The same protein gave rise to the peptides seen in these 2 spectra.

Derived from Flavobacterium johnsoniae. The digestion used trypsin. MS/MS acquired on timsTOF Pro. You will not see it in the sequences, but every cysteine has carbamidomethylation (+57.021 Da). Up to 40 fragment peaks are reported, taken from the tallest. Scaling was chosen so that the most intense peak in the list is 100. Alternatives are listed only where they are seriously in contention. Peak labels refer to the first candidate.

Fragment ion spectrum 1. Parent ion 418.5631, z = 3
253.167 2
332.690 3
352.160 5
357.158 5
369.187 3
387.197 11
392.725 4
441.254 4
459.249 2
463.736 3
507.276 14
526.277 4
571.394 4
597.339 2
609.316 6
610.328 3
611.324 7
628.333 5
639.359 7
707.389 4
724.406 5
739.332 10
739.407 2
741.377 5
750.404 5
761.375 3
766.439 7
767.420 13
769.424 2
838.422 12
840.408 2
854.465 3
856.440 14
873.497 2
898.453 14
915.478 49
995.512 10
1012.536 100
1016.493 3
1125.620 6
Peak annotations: 387.197 = y3 +PDR | 392.725 = y6^2 +QIR | 915.478 = y7 +M | 1012.536 = y8 +P | 1125.620 = y9 +I | 369.187 = y3-18 | 526.277 = y4-17 | 639.359 = y5-17 | 766.439 = y6-18 | 767.420 = y6-17 | 898.453 = y7-17 | 995.512 = y8-17 | 357.158 = int(PMQ)
Peptide matches:
1. QIPMQIRPDR (99%)

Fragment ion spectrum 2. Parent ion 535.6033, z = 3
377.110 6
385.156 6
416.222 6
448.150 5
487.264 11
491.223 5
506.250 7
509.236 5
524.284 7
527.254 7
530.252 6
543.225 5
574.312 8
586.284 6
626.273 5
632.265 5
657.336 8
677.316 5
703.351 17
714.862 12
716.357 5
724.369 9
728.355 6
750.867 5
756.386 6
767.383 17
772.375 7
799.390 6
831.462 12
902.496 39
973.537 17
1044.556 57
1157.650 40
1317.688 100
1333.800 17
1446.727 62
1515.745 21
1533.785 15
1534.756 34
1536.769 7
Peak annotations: 574.312 = y6 | 703.351 = y7 +E | 831.462 = y8 +K | 902.496 = y9 +A | 973.537 = y10 +A | 487.264 = y10^2 | 1044.556 = y11 +A | 1157.650 = y12 +L | 1317.688 = y13 +C | 1446.727 = y14 +E | 1533.785 = y15 +S | 767.383 = y15^2 | 448.150 = b4 | 632.265 = b6 +LA | 714.862 = y14-18^2 | 1515.745 = y15-18 | 543.225 = b5-18 | 377.110 = int(SEC)
Peptide matches:
1. ASECLAAAKEEGAAVK (99%)

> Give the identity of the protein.
Small ribosomal subunit protein uS7 (rpsG, A5FMY4).

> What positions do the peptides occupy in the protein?
QIPMQIRPDR (88-97), ASECLAAAKEEGAAVK (123-138).

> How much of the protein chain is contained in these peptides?
16%, that is 26 of 158 residues.